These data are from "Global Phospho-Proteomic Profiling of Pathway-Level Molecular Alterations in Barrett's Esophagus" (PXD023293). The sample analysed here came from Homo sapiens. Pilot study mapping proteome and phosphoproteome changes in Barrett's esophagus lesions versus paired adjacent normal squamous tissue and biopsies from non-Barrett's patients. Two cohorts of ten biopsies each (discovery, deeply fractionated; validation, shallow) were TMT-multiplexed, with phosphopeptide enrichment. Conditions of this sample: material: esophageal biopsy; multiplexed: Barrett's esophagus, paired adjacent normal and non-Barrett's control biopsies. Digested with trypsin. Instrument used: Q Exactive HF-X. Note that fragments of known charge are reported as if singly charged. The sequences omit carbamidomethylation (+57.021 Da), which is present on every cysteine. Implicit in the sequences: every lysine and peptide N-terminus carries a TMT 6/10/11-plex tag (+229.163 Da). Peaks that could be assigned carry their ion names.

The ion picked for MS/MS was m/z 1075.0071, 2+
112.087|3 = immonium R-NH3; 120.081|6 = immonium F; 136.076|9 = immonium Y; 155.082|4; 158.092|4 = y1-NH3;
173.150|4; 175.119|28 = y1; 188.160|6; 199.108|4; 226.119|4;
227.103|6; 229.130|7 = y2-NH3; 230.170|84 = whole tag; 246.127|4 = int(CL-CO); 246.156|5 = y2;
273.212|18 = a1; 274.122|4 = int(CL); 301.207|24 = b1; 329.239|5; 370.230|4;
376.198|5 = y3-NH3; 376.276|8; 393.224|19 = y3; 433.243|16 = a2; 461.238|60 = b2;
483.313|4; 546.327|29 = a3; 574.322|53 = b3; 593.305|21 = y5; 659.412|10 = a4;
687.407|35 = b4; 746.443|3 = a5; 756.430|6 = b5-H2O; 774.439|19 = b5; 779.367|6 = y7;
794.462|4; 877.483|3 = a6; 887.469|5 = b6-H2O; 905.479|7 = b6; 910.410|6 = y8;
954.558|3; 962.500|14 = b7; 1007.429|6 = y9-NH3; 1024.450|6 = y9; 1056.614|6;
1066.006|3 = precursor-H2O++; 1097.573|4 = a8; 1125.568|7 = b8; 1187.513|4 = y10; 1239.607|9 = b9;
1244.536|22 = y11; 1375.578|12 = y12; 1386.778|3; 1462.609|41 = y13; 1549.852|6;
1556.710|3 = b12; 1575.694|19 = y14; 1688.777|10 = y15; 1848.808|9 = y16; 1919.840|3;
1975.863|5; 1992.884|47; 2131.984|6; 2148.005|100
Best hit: ACLISMGYNMGEAEFAR [confident, 99%]
PTMs: only the fixed ones | Calculated mass: 2148.0005 Da | Precursor mass error: -0.4 ppm | Matched intensity: 74% | Cleavages seen: 14 of 16 | Measured neutral mass: 2148.000 Da